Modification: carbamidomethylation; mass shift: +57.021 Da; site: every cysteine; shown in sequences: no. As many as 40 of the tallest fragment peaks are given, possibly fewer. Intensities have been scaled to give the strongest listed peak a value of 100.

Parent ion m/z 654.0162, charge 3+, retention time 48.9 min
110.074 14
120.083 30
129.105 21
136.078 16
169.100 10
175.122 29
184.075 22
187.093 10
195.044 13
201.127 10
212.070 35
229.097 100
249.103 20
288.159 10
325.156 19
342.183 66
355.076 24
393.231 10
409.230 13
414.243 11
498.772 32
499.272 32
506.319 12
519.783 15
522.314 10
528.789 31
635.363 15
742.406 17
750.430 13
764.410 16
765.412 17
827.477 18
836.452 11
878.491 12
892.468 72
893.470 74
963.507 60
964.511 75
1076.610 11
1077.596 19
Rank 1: (ac)-RMAVRNNLAGAEELFAR [very likely]
Chemical formula: C83H138N28O25S | Bonds covered: 7 of 16 | From protein: Clathrin heavy chain 1 (CLTC, Q00610) | Stretches of unproven order: R1-L8, G10-A11, F15-A16
Peak assignments: imm F 120.08, y1 175.12, internal-NNL 342.18, y3 393.23, y4 506.32, y5 635.36, y6 764.41, y8 892.47, b16^2 893.47, y9 963.51

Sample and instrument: This one is from Homo sapiens. Peptides were fragmented with HCD.